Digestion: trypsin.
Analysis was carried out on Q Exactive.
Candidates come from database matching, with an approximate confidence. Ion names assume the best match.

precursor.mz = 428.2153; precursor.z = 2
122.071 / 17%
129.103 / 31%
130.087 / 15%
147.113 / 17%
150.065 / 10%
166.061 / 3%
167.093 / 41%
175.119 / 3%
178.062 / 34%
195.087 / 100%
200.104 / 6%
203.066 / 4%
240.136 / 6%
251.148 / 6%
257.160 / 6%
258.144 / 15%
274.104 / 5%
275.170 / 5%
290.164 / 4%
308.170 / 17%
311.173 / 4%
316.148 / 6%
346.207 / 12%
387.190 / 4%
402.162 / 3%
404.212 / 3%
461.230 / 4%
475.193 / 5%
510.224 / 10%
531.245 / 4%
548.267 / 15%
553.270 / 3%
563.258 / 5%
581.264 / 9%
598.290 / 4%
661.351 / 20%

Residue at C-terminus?
It is lysine (K).

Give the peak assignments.
147.11 y1 +K
275.17 y2 +Q
346.21 y3 +A
461.23 y4 +D
548.27 y5 +S
661.35 y6 +L
195.09 b2 +GH
308.17 b3 +L
510.22 b5 +SD
581.26 b6 +A
129.10 y1-H2O
130.09 y1-NH3
257.16 y2-H2O
258.14 y2-NH3
531.25 y5-NH3
290.16 b3-H2O
563.26 b6-H2O
167.09 a2
553.27 a6
200.10 int. AQ
203.07 int. SD
251.15 int. HL
274.10 int. SDA
316.15 int. LSD
402.16 int. SDAQ

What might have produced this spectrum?
  GHLSDAQK [good, 90%]

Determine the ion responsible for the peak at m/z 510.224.
That peak, m/z 510.224, is b5: the first 5 residues (GHLSD), charge 1+.

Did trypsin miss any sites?
Missed cleavages: none.

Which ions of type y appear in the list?
y1, y2, y3, y4, y5 and y6.